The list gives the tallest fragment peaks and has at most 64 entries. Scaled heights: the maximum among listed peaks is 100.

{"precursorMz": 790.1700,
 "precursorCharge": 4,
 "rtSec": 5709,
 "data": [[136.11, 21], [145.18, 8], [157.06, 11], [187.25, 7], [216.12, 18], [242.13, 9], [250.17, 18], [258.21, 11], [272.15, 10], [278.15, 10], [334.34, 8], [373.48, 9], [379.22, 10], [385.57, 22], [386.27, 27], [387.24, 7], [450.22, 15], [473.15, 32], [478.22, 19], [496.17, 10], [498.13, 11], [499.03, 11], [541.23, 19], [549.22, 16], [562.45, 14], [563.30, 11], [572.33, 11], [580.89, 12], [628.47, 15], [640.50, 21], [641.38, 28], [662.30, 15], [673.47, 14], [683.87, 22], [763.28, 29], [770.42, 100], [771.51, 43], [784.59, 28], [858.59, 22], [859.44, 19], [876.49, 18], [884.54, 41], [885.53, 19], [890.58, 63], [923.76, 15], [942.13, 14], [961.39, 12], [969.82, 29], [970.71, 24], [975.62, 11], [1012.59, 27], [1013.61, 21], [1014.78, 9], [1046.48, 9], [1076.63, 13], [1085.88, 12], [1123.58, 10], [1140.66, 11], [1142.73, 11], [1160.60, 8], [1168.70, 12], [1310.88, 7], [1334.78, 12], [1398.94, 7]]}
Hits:
1. SGAYVALTLLGSSPSSIGVSGLQQNPSLSGGPR, near certain
Mods: none | Chemical formula: C136H225N39O47 | Share of listed intensity explained: 51% | Bond coverage: 19 of 32 | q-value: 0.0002 | Species: Mus musculus | Residues whose order the peaks leave open: S1-G2, L10-G11, P14-S20, G21-L22, S27-L28, P32-R33
Peaks accounted for:
- 136.11: Y immonium
- 145.18: b2+
- 157.06: y1-H2O+
- 216.12: b3+
- 272.15: y2+
- 379.22: b4+
- 386.27: y4+
- 387.24: y4+ 13C
- 450.22: a5+
- 473.15: y5+
- 478.22: b5+
- 549.22: b6+
- 662.30: b7+
- 673.47: y7+
- 763.28: b8+
- 770.42: y8+
- 771.51: y8+ 13C
- 876.49: b9+
- 884.54: y9+
- 885.53: y9+ 13C
- 969.82: y20++
- 1012.59: y10+
- 1013.61: y10+ 13C
- 1046.48: b11+
- 1123.58: y11-NH3+
- 1140.66: y11+
- 1310.88: y13+

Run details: The sample was obtained from Mus musculus. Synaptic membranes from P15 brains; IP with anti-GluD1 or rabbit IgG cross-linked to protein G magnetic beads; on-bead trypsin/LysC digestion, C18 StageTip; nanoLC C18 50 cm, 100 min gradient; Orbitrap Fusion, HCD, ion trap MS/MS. Protein digestion was performed with trypsin. Instrument: Orbitrap Fusion Lumos, HCD. MS2 resolution: low (0.5 m/z tolerance).